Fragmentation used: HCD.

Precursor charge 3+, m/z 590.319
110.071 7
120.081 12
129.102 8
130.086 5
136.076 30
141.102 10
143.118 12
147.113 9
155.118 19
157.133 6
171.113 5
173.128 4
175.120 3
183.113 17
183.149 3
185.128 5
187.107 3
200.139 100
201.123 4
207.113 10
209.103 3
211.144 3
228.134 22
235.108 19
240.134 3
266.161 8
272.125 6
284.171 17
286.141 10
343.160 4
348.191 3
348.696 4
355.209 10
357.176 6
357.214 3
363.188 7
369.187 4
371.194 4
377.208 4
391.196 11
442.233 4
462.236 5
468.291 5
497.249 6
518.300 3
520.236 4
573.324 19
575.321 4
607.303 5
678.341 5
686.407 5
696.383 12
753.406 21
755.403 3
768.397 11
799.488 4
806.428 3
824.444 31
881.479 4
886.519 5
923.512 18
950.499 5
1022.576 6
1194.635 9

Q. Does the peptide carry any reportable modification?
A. The answer is no.

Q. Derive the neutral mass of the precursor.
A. It is 1767.935 Da, since (m/z − 1.00728) × 3 gives that value.

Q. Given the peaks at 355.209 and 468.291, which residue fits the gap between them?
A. The gap amounts to 113.082; the matching residue is leucine or isoleucine (L/I) at residue mass 113.084.

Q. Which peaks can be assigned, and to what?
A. {"H immonium": 110.071, "y1-18": 129.102, "y1-17": 130.086, "Y immonium": 136.076, "IG-28 internal": 143.118, "y1": 147.113, "AI-28 internal": 157.133, "IG internal": 171.113, "AI internal": 185.128, "a2": 200.139, "YA-28 internal": 207.113, "AH internal": 209.103, "b2": 228.134, "YA internal": 235.108, "y2-18": 266.161, "GDV internal": 272.125, "y2": 284.171, "IGD internal": 286.141, "IYA internal": 348.191, "y6^2": 348.696, "y3": 355.209, "AIGD internal": 357.176, "GDVV internal": 371.194, "y7^2": 377.208, "b3": 391.196, "b4": 462.236, "y4": 468.291, "b5": 575.321, "y6": 696.383, "y7": 753.406, "y8": 824.444, "y9": 923.512, "y10": 1022.576, "y12": 1194.635}

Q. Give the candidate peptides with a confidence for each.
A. NIYAIGDVVAGPMLAHK [99%]